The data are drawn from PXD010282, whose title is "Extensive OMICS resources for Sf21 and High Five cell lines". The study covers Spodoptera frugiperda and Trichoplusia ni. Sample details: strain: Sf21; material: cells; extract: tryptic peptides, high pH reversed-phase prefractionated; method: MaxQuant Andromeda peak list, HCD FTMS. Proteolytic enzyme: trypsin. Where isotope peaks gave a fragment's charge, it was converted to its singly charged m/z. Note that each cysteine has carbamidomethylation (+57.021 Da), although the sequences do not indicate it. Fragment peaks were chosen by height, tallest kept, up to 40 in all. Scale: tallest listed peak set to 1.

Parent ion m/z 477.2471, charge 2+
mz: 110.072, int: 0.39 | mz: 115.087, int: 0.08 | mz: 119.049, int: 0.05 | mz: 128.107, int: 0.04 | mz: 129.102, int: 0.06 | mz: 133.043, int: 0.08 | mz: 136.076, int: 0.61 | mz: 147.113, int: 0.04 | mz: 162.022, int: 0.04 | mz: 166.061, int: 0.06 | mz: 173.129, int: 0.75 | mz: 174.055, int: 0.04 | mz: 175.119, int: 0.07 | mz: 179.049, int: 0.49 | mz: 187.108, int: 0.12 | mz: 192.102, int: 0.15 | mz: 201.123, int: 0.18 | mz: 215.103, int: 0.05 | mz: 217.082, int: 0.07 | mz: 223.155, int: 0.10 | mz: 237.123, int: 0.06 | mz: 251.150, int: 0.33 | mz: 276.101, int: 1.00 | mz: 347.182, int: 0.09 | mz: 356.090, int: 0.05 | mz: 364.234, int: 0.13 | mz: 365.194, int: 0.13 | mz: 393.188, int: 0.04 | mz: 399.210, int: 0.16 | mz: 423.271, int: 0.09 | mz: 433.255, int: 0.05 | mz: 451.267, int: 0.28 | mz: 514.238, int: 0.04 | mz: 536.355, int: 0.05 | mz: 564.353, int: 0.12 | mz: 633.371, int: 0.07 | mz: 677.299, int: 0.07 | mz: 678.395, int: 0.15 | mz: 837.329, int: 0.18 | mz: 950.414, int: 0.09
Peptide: TVIHINPC - 0.99
Molecular formula: C41H68N12O12S | Precursor error: -0.4 ppm | Share of listed intensity explained: 65% | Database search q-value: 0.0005
Peak identities:
179.049 → y1
276.101 → y2
201.123 → b2
451.267 → b4
564.353 → b5
678.395 → b6
433.255 → b4-H2O
173.129 → a2
423.271 → a4
536.355 → a5
223.155 → internal IH-CO
251.150 → internal IH
364.234 → internal IHI
365.194 → internal HIN
110.072 → H immonium
133.043 → C(cam) immonium